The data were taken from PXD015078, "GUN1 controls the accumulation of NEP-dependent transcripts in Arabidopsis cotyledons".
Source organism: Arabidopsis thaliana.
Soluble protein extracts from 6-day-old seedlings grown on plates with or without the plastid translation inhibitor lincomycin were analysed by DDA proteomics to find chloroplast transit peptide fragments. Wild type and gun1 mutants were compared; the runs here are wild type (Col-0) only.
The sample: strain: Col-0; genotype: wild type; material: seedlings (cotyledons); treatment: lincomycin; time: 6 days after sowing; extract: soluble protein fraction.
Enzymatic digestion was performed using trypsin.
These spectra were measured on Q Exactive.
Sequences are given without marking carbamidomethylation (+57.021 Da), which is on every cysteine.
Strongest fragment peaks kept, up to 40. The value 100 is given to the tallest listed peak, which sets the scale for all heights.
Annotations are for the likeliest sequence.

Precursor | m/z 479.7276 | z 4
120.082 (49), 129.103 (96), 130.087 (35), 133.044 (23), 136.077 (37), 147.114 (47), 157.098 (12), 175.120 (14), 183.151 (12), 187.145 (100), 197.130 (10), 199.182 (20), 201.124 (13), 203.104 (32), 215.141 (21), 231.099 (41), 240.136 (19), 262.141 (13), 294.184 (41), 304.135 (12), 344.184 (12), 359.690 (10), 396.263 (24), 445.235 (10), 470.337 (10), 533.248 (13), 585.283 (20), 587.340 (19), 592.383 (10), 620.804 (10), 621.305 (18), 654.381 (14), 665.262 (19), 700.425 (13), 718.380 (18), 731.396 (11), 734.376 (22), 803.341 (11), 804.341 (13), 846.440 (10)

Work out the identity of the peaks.
147.114 [y1 +K]; 294.184 [y2 +F]; 197.130 [y3^2+ +V]; 587.340 [y5 +GH]; 700.425 [y6 +L]; 585.283 [y10^2+]; 620.804 [y11^2+ +A]; 231.099 [b2 +TE]; 344.184 [b3 +I]; 445.235 [b4 +T]; 129.103 [y1-H2O]; 130.087 [y1-NH3]; 203.104 [a2]; 120.082 [imm. F]; 133.044 [imm. C(cam)]

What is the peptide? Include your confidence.
TEITCAACDGHLGHVFK, probability 0.99

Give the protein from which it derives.
Peptide methionine sulfoxide reductase B5 (MSRB5, Q9ZS91), residues 93 to 109; the same sequence is also encoded elsewhere (other genes: 2).

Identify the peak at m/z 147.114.
The identity of the m/z 147.114 peak is y1: the last residue (K), charge 1+.